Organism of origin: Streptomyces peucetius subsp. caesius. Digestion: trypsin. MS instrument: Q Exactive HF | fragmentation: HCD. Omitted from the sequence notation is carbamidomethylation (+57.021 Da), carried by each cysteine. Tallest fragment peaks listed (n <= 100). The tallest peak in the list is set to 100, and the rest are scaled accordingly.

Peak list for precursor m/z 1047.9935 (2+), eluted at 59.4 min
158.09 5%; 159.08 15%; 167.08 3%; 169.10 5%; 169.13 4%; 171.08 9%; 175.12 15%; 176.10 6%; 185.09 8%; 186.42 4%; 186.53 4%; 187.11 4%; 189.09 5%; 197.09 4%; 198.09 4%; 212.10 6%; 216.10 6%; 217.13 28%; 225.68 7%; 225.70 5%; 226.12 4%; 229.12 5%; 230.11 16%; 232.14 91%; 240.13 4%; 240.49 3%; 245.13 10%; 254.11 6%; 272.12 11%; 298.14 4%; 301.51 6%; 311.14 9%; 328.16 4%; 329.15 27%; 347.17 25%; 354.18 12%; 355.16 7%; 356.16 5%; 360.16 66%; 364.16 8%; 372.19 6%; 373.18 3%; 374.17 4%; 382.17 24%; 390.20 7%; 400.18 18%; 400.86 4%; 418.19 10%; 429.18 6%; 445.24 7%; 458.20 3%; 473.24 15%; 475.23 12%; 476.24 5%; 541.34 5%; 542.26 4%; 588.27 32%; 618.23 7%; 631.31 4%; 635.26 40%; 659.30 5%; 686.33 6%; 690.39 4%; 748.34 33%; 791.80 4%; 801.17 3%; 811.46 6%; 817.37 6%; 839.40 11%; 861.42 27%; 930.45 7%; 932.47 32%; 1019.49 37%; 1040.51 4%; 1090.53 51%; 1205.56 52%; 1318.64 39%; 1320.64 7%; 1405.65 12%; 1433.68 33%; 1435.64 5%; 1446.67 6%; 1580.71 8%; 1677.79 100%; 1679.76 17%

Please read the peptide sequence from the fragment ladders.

Given a precursor m/z of 1047.9935 and a charge of 2+, the neutral mass equals 2093.972 Da.

From the C-terminus, the y series, with water plus one proton (19.018) as its origin:
y1 175.12: +156.10 = R
y2 232.14: +57.02 = G
y3 347.17: +115.03 = maybe D
y4 475.23: +128.06 = Q
y5 635.26: +160.03 = C(+57.02)
y6 748.34: +113.08 = L/I
y7 861.42: +113.08 = L/I
y8 932.47: +71.05 = A
y9 1019.49: +87.02 = S
y10 1090.53: +71.04 = A
y11 1205.56: +115.03 = D
y12 1318.64: +113.08 = L/I
y13 1433.68: +115.04 = D
y15 1677.79: +244.11 = a gap (could be F + P, or L/I + M, in either order)
What is left from the last y ion to MH+: 417.19 = residues not identified by this step

b ions read from the N-terminal end; the starting point is a proton (1.007):
b2 189.09: +188.08 = a gap (could be S + T, in either order)
b 418.19: +229.10 = a gap (could be Q + T, in either order)

Sequence with mass gaps: {188.08}{229.10}{244.11}DLDASALLCQ{115.03}GR. Any L could be I.

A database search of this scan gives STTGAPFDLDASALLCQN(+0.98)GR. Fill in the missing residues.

- ST: calculated 188.080, observed 188.08
- TGA: calculated 229.106, observed 229.10
- PF: calculated 244.121, observed 244.11
- N(+0.98): calculated 115.027, observed 115.03
Peptide mass: 2093.969 Da (calculated).

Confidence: secure, 99%
Assigned peaks: 1677.79: y15; 232.14: y2; 360.16: internal PFD; 1205.56: y11; 1090.53: y10; 635.26: y5; 1318.64: y12; 1019.49: y9; 748.34: y6; 1433.68: y13; 932.47: y8; 588.27: internal PFDLD; 217.13: internal PF-CO; 861.42: y7; 329.15: b4-H2O; 347.17: y3; 400.18: b5-H2O; 230.11: internal TGA; 159.08: internal TG; 175.12: y1; 475.23: y4; 839.40: y15^2+; 272.12: b3-H2O; 245.13: internal PF; 418.19: b5; 171.08: b2-H2O; 390.20: a5; 618.23: y5-NH3; 212.10: internal TGA-H2O; 659.30: internal PFDLDA; 229.12: internal DL; 169.10: internal AP; 158.09: y1-NH3; 189.09: b2; 226.12: internal GAP; 458.20: y4-NH3